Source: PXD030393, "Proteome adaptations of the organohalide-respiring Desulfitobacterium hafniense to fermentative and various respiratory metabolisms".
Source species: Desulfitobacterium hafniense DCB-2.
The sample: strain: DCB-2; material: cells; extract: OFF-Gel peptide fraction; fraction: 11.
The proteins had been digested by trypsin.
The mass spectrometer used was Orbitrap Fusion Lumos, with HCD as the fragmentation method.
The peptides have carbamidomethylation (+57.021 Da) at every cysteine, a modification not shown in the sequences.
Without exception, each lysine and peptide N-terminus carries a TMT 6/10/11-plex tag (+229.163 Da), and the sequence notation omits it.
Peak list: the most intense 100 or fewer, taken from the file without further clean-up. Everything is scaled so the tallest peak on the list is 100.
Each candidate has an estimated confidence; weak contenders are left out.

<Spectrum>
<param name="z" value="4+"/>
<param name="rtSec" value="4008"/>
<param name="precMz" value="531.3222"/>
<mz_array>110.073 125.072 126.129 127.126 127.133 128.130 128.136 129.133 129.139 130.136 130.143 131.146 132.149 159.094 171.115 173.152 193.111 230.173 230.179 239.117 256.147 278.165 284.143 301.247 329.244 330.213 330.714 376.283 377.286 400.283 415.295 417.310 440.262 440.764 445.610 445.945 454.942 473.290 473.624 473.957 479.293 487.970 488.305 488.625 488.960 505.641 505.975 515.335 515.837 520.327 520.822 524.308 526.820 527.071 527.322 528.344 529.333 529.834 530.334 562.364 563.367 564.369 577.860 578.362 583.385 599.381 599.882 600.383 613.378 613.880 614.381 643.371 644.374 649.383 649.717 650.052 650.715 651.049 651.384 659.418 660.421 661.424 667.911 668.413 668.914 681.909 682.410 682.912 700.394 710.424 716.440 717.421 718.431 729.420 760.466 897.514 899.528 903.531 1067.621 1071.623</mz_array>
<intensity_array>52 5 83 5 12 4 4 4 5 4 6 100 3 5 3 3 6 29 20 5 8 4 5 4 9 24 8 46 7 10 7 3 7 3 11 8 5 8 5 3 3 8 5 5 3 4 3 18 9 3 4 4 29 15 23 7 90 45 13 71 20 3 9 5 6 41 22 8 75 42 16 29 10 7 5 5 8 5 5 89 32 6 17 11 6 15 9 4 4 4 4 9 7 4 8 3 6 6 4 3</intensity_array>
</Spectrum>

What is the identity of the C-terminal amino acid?
Lysine, written K.

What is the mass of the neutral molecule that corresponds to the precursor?
In daltons, 2121.260, from (m/z − 1.00728) × 4.

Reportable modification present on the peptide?
None to report.

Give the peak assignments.
mz,ion
376.28,y1
562.36,y2
659.42,y3
330.21,y3²⁺
760.47,y4
329.24,b1
400.28,b2
528.34,b3
643.37,b4
700.39,b5
529.33,b6²⁺
577.86,b7²⁺
613.38,b8²⁺
681.91,b9²⁺
454.94,b9³⁺
488.63,b10³⁺
440.26,y5-H2O²⁺
524.31,y7-H2O²⁺
520.33,b6-H2O²⁺
520.82,b6-NH3²⁺
301.25,a1
526.82,parent-H2O⁴⁺
527.07,parent-NH3⁴⁺
239.12,int HT
256.15,int PW-CO
284.14,int PW
415.30,int GK
583.39,int GKPA
110.07,H immonium
159.09,W immonium
230.17,intact tag
126.13,reporter ion
127.13,reporter ion
127.13,reporter ion
128.13,reporter ion
128.14,reporter ion
129.13,reporter ion
129.14,reporter ion
130.14,reporter ion
130.14,reporter ion
131.15,reporter ion
132.15,reporter ion+i
330.71,y3²⁺+i
377.29,y1+i
440.76,y5-H2O²⁺+i
488.96,b10³⁺+i
527.32,parent-NH3⁴⁺+i
529.83,b6²⁺+i
530.33,b6²⁺+2i
563.37,y2+i
564.37,y2+2i
578.36,b7²⁺+i
613.88,b8²⁺+i
614.38,b8²⁺+2i
644.37,b4+i
660.42,y3+i
661.42,y3+2i
682.41,b9²⁺+i
682.91,b9²⁺+2i

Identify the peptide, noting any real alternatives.
VAQDGKPAHTPWK
Confidence in the match: very strong, 99%

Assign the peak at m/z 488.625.
The ion at m/z 488.625 is b10³⁺, corresponding to the first 10 residues (VAQDGKPAHT), charge 3+.

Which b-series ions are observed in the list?
b1, b2, b3, b4, b5, b6, b7, b8, b9 and b10.

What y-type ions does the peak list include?
y1, y2, y3 and y4.

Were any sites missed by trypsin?
None.